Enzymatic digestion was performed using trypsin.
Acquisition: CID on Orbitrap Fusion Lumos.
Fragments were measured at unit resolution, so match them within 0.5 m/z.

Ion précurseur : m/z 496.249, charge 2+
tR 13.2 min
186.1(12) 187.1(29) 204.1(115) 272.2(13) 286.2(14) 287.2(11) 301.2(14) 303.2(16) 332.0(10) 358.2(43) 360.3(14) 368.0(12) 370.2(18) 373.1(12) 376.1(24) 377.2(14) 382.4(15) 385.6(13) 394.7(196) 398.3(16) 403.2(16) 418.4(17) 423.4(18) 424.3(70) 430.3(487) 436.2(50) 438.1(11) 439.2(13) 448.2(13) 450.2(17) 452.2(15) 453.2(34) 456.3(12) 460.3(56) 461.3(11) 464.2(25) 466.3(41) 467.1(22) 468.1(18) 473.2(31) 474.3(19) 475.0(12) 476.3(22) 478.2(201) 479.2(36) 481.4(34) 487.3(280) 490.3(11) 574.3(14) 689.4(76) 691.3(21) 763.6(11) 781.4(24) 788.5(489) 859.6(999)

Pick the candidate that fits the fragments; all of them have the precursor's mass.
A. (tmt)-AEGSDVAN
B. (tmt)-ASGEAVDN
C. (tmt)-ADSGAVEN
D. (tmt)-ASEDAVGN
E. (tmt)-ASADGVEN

The answer is A. Count the b and y ions that match: 11 for A, 5 for B, 3 for C, 5 for D and 5 for E.

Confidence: 99%
Marked peaks: 187.1 [y2-NH3]; 204.1 [y2]; 430.3 [b2]; 487.3 [b3]; 689.4 [b5]; 691.3 [y7]; 788.5 [b6]; 859.6 [b7]